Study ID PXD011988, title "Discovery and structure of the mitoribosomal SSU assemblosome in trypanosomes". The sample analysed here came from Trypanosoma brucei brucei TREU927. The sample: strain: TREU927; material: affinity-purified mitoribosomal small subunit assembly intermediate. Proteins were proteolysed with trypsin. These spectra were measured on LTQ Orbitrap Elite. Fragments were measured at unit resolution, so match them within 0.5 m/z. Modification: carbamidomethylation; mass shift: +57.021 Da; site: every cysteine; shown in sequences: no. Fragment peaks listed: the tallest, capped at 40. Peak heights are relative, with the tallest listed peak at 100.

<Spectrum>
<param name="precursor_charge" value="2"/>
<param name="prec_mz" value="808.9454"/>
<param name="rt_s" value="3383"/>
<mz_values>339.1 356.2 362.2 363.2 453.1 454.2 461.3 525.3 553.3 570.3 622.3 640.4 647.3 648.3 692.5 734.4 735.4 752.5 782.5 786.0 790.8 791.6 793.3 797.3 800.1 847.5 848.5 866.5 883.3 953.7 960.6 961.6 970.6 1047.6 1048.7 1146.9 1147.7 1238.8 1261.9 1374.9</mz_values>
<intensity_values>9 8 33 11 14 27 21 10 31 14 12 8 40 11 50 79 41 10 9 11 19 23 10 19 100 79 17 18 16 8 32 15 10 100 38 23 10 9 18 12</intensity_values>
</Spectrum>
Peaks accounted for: b3-17 at 339.1, b3 at 356.2, y3 at 362.2, y3 isotope at 363.2, b4-18 at 453.1, b4-17 at 454.2, y4 at 461.3, b5-17 at 553.3, b5 at 570.3, b6-17 at 640.4, y6 at 647.3, y6 isotope at 648.3, y7 at 734.4, y7 isotope at 735.4, b7-18 at 752.5, parent-18^2 at 800.1, y8 at 847.5, y8 isotope at 848.5, b8-17 at 866.5, y9 at 960.6, y9 isotope at 961.6, b9 at 970.6, y10 at 1047.6, y10 isotope at 1048.7, y11 at 1146.9, y11 isotope at 1147.7, b12-17 at 1238.8, y12 at 1261.9, y13 at 1374.9
Possible identities:
* QNLDVSLLSSVVSQK | firm, 99%
PTMs: none | Chemical formula: C69H121N19O25 | Theoretical neutral mass: 1615.8781 Da | Matched intensity: 82% | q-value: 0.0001 | Residues the ladder does not order: Q1-N2, S10-V11, S13-K15